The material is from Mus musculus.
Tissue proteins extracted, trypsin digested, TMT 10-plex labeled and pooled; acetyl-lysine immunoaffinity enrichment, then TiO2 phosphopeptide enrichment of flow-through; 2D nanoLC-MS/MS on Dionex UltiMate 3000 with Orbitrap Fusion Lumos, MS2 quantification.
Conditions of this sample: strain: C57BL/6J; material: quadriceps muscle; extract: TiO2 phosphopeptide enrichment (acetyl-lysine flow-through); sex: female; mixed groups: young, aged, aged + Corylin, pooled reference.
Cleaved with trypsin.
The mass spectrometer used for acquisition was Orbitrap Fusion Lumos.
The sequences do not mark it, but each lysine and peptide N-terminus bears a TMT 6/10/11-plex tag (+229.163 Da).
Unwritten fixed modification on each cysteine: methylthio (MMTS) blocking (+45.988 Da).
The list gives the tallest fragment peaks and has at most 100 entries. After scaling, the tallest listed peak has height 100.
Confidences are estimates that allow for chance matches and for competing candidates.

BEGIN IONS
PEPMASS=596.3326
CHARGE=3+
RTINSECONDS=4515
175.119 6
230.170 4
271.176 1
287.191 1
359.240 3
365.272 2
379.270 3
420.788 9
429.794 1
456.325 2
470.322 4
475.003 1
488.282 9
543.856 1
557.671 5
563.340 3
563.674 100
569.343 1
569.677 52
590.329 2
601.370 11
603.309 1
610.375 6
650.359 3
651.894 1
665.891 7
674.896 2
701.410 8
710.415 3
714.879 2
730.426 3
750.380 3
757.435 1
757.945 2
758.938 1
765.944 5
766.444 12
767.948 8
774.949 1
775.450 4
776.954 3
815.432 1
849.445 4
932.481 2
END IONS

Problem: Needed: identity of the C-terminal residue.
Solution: Arginine, symbol R.

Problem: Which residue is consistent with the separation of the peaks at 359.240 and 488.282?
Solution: Here the gap is 129.042, a match for glutamate (E) with its residue mass of 129.043.

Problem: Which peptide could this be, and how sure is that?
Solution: GLKT(ph)VFDEAIR
Chance of being right: 99%

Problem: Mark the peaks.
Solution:
175.119	y1+
230.170	intact tag
271.176	y2-NH3+
287.191	b1+
359.240	y3+
379.270	b3++
420.788	b4-H3PO4++
470.322	b5-H3PO4++
488.282	y4+
543.856	b6-H3PO4++
563.674	precursor-H3PO4+++
590.329	precursor-H2O+++
601.370	b7-H3PO4++
603.309	y5+
650.359	b7++
665.891	b8-H3PO4++
701.410	b9-H3PO4++
714.879	b8++
750.380	y6+
757.945	b10-H3PO4++
849.445	y7+
932.481	y8-H3PO4+

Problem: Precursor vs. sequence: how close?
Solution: The calculated value is m/z 596.3338, and the resulting error is -2.0 ppm.

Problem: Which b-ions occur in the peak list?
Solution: b1, b3, b7 and b8.

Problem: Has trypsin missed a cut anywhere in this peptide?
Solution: The sequence shows 1: after K3.

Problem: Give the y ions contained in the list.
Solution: y1, y3, y4, y5, y6 and y7.